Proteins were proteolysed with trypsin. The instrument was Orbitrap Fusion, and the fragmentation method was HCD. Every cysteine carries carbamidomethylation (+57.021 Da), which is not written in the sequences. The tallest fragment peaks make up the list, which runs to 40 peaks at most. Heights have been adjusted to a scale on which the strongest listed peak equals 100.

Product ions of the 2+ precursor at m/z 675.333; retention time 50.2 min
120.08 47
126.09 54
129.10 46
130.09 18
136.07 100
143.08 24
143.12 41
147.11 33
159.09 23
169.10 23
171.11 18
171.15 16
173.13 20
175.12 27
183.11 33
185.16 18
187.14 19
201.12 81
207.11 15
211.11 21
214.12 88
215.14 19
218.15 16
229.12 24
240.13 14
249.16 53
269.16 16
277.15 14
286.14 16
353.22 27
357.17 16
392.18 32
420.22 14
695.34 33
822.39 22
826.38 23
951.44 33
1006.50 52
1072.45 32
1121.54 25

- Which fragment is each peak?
  147.11 [y1 +K], 218.15 [y2 +A], 822.39 [y7], 951.44 [y8 +E], 1121.54 [y10 +GI], 229.12 [b2 +EV], 286.14 [b3 +G], 129.10 [y1-H2O], 130.09 [y1-NH3], 211.11 [b2-H2O], 201.12 [a2], 357.17 [IEN internal], 120.08 [imm(F)]

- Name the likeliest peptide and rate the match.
  EVGIENFDDIAK
Match probability: 0.99

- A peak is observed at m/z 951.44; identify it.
  The peak at m/z 951.44 is assigned to y8, which represents the last 8 residues (ENFDDIAK), charge 1+.

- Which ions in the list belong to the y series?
  y1, y2, y7, y8 and y10.

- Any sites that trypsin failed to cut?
  Count: 0.